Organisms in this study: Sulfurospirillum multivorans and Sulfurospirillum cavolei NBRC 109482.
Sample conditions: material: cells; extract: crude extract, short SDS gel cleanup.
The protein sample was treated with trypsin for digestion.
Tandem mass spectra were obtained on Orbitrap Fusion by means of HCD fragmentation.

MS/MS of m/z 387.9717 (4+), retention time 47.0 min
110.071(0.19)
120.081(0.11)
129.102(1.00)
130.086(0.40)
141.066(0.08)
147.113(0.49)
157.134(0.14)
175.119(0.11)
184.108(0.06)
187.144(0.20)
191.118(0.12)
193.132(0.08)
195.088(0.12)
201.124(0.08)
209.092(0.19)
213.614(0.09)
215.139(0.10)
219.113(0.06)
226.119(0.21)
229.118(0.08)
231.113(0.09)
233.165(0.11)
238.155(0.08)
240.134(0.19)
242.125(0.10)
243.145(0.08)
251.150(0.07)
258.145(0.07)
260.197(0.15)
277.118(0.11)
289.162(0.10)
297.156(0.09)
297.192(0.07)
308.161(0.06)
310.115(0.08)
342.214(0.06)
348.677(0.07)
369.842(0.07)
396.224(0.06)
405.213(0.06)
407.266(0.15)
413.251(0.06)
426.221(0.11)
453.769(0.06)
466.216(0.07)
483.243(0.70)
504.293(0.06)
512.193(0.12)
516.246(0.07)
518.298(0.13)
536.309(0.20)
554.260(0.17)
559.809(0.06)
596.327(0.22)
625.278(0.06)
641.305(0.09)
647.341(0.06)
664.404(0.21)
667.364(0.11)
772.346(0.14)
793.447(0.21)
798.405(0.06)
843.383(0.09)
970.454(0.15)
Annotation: {"147.113": "y1", "260.197": "y2", "407.266": "y3", "536.309": "y4", "664.404": "y5", "793.447": "y6", "453.769": "y7^2+", "504.293": "y8^2+", "413.251": "b4", "129.102": "y1-18", "130.086": "y1-17", "518.298": "y4-18", "559.809": "y9-18^2+", "297.156": "b3-17", "396.224": "b4-17", "342.214": "internal NKV", "405.213": "internal KEF", "120.081": "F immonium"}
Best hit: ANKVETLEKEFIK 99%
Mods: none; Molecular formula: C70H117N17O22; Theoretical neutral mass: 1547.8559 Da; Precursor mass error: +1.2 ppm; Share of listed intensity explained: 40%; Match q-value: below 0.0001; Measured neutral mass: 1547.858 Da
Likely co-fragmented peptide: LAFLHGDMAIGHNR/4 at m/z 388.70, with y1 175.119, y2 289.162, y3 426.221, y4 483.243, y5 596.327, y6 667.364, y7 798.405, y9 970.454